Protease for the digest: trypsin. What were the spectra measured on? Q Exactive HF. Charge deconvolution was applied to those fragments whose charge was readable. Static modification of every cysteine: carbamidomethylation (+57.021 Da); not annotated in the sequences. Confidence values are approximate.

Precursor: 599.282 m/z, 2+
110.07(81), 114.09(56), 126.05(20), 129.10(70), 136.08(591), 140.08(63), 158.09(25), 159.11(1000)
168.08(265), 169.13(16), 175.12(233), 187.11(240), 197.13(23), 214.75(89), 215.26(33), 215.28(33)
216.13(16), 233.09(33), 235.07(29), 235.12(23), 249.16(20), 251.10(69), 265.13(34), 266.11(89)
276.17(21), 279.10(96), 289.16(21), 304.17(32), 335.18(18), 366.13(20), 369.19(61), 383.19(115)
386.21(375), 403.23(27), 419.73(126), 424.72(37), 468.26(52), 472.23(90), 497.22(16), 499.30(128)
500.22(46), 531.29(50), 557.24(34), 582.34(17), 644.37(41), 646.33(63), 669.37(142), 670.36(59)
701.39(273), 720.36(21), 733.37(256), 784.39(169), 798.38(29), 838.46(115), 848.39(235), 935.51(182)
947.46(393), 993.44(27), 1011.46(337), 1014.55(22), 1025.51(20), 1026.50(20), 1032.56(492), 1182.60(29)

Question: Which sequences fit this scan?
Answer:
  SVYDSM[Oxidation]LPNR, 99%

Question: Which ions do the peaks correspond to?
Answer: 136.08 immonium Y, 158.09 y1-NH3, 159.11 a2, 175.12 y1, 187.11 b2, 235.07 SM[Oxidation] internal, 251.10 YD-CO internal, 279.10 YD internal, 289.16 y2, 366.13 YDS internal, 369.19 y3-NH3, 386.21 y3, 497.22 y8-H2O++, 499.30 y4, 582.34 y5-CH4SO, 646.33 y5, 669.37 y6-CH4SO, 733.37 y6, 784.39 y7-CH4SO, 848.39 y7, 947.46 y8-CH4SO, 993.44 y8-H2O, 1011.46 y8

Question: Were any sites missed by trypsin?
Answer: Zero.

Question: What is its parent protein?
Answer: chitinase (LOC100829018, I1I5T0), residues 31 to 40.

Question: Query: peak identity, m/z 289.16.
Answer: m/z 289.16 represents y2, namely the last 2 residues (NR), charge 1+.